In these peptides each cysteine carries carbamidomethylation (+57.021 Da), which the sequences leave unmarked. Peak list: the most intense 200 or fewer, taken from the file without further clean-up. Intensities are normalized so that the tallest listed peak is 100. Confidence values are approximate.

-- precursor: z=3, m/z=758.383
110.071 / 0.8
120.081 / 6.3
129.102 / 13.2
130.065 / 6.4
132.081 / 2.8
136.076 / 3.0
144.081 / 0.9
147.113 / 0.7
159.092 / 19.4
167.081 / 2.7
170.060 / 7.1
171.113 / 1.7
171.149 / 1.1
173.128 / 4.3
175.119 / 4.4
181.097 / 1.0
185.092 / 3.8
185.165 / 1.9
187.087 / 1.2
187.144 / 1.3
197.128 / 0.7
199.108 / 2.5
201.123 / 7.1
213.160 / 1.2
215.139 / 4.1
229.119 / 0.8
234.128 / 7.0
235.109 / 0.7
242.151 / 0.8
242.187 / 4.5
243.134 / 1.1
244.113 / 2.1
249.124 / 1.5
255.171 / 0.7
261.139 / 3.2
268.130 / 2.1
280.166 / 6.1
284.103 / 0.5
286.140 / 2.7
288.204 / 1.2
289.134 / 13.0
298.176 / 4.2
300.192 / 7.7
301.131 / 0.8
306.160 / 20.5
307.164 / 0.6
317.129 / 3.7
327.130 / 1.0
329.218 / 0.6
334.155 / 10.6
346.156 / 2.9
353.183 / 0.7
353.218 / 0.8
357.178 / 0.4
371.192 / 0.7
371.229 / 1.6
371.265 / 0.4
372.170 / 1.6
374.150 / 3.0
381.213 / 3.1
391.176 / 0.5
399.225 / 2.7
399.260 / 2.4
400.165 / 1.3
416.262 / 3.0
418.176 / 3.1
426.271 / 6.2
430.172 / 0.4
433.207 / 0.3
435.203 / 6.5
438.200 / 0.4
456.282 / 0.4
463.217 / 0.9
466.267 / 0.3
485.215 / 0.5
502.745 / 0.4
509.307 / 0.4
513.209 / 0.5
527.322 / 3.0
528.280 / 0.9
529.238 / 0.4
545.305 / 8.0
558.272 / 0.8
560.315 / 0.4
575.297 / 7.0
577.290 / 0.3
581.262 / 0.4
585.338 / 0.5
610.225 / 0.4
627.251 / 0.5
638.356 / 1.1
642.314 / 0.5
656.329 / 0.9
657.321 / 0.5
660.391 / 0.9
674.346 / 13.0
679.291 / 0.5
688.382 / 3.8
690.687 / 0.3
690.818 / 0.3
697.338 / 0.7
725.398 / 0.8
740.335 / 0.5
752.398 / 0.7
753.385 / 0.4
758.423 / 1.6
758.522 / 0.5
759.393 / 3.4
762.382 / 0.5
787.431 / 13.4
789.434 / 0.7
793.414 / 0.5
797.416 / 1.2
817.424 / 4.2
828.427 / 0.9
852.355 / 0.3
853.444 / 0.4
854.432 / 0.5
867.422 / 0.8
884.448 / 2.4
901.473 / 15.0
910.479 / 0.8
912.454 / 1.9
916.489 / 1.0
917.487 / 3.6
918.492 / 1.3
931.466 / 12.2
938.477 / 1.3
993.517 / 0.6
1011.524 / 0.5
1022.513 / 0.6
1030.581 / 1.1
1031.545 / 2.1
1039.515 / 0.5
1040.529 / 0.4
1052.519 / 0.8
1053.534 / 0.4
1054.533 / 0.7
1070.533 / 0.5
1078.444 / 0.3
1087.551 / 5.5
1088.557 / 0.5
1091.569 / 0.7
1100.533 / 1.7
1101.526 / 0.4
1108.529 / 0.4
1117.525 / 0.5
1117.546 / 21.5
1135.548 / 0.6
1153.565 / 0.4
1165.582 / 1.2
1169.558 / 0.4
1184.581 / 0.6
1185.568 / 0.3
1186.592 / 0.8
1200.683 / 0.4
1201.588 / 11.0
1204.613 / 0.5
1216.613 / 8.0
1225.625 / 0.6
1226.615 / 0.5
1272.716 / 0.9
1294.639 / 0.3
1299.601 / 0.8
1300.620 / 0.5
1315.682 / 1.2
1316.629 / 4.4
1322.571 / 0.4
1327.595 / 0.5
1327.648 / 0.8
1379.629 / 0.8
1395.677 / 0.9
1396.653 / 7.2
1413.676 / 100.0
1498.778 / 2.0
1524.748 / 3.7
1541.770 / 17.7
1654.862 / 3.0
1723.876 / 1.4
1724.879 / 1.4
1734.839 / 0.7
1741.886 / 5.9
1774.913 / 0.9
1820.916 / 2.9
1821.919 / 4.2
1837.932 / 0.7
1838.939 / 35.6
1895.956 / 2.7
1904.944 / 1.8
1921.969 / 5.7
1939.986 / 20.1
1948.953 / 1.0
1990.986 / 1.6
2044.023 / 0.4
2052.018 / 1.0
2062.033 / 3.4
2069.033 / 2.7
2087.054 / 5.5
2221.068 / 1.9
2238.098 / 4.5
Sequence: WFTPSLKPDNWNLEEQLR [firm]
Theoretical neutral mass: 2272.1277 Da
Share of listed intensity explained: 64%
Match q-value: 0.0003
Precursor neutral mass: 2272.127 Da
Order not shown by the fragments: none
Explained peaks: y_11 at 1413.676, y_15 at 1838.939, a_2 at 306.160, y_16 at 1939.986, W immonium at 159.092, y_12 at 1541.770, y_7 at 901.473, y_6 at 787.431, y_5 at 674.346, y_9 at 1201.588, b_2 at 334.155, y_4 at 545.305, y_11-NH3 at 1396.653, int. SL at 201.123, b_3 at 435.203, F immonium at 120.081, int. PSLK at 426.271, int. PSL-H2O at 280.166, y_14 at 1741.886, y_16-H2O at 1921.969, y_17 at 2087.054, y_8 at 1087.551, int. LK at 242.187, y_1 at 175.119, y_10 at 1316.629, int. SL-CO at 173.128, int. PSL at 298.176, y_15-NH3 at 1821.919, int. LE-CO at 215.139, int. PS at 185.092, y_12-NH3 at 1524.748, y_13 at 1654.862, y_3 at 416.262, y_15-H2O at 1820.916, int. TPSL at 399.225, int. PS-H2O at 167.081, y_17-H2O at 2069.033, int. TPS at 286.140, int. TP at 199.108, y_7-NH3 at 884.448, int. TPS-H2O at 268.130, int. TP-CO at 171.113, int. FT at 249.124, y_14-H2O at 1723.876, y_14-H2O M+1 at 1724.879, y_2 at 288.204, int. LE at 243.134, int. TP-H2O at 181.097, int. PDN at 327.130, y_4-NH3 at 528.280, y_11-H2O at 1395.677, y_5-H2O at 656.329, int. QL at 242.151, int. NW at 301.131, b_10 at 1186.592, y_10-NH3 at 1299.601, int. EQL-H2O at 353.183, int. EQL at 371.192, b_9-H2O at 1054.533, int. SLK at 329.218, a_2 M+1 at 307.164, y_8 M+1 at 1088.557, y_5-NH3 at 657.321, int. PDNWNL at 740.335, int. PDNW at 513.209, y_12-H2O 2+ at 762.382, int. PDNWN at 627.251, y_8-NH3 at 1070.533, int. NLE at 357.178, b_10-NH3 at 1169.558, int. FTPS at 433.207

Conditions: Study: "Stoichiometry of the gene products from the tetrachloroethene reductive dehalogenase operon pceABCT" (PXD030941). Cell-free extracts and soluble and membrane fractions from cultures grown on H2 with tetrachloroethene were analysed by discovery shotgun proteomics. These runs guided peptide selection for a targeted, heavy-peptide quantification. The digesting enzyme was trypsin. The instrument used was Orbitrap Exploris 480.